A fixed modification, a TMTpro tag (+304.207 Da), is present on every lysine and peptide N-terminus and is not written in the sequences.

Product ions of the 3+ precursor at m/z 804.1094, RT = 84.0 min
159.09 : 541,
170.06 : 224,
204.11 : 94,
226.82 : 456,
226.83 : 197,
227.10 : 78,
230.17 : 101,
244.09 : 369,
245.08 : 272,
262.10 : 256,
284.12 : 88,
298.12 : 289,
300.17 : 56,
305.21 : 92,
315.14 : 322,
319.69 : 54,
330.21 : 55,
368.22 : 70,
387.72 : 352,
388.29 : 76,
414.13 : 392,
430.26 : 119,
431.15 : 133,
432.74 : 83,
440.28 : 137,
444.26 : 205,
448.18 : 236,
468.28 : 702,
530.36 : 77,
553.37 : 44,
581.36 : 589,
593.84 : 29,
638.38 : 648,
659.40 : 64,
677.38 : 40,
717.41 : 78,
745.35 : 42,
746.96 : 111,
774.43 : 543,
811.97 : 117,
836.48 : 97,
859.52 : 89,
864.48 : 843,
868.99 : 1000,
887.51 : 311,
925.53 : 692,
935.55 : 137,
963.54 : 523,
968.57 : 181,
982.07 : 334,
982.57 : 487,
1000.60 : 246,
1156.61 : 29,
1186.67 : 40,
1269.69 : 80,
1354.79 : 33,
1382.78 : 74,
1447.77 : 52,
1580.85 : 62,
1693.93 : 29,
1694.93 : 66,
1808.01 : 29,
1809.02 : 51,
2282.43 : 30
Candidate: YIGPEVPKEDLIWQD 98%
Mods: only the fixed ones | Molecular formula: C100[13C]14H174N20[15N]4O32 | Calculated mass: 2409.3077 Da | Precursor mass error: -0.6 ppm | Cleavages seen: 10 of 14 | Order taken from the database: P4-E5, P7-K8, E9-D10, Q14-D15
Peak annotations: 868.99 = b10 2+; 864.48 = b5; 468.28 = b1; 925.53 = b11 2+; 638.38 = b3; 581.36 = b2; 774.43 = int. PKED; 159.09 = immonium W; 963.54 = b6; 982.57 = b12 2+ iso1; 244.09 = y2-H2O; 982.07 = b12 2+; 315.14 = int. WQ; 887.51 = int. PKEDL; 245.08 = y2-NH3; 262.10 = y2; 1000.60 = int. PKEDLI; 448.18 = y3; 440.28 = a1; 935.55 = a6; 431.15 = y3-NH3; 746.96 = b8 2+; 836.48 = a5; 305.21 = cleaved tag; 284.12 = int. GPE; 227.10 = int. PE; 530.36 = int. PK; 659.40 = int. PKE; 300.17 = int. IW; 1447.77 = y9; 553.37 = a2; 677.38 = int. KED

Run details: The sample was digested using trypsin. The instrument in this experiment was Orbitrap Fusion Lumos.